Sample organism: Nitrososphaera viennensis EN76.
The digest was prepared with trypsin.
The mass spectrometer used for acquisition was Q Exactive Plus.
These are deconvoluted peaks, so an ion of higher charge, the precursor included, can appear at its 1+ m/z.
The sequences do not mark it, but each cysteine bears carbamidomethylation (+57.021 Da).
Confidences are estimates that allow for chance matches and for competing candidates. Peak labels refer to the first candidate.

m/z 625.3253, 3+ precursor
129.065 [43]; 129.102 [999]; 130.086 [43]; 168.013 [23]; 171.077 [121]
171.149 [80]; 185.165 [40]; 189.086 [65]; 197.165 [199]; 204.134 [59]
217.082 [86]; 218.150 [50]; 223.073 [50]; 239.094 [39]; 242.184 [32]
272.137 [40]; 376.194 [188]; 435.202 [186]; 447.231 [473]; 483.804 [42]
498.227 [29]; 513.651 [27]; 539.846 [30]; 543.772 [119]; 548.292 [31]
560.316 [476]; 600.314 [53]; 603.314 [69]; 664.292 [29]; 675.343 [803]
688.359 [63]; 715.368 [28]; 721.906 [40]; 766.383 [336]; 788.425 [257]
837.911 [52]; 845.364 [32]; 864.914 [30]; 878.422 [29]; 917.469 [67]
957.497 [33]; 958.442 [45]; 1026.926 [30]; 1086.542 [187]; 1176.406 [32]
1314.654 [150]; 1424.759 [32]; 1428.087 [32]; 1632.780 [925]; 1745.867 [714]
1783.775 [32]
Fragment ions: [(376.19, "y3"), (447.23, "y4"), (560.32, "y5"), (675.34, "y6"), (788.43, "y7"), (917.47, "y8"), (1632.78, "y14"), (1745.87, "y15"), (242.18, "b2"), (715.37, "b6"), (957.50, "b8"), (1086.54, "b9"), (543.77, "b9(2+)"), (600.31, "b10(2+)"), (1314.65, "b11"), (272.14, "y2-NH3")]
Candidate: KISDRDELEIDLASNR, 0.99
Molecular formula: C77H132N24O30
Monoisotopic mass: 1872.9541 Da
Precursor error: -0.0 ppm
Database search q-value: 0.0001
Precursor neutral mass: 1872.954 Da
Residues the ladder does not order: S3-D6, E7-L8, S14-R16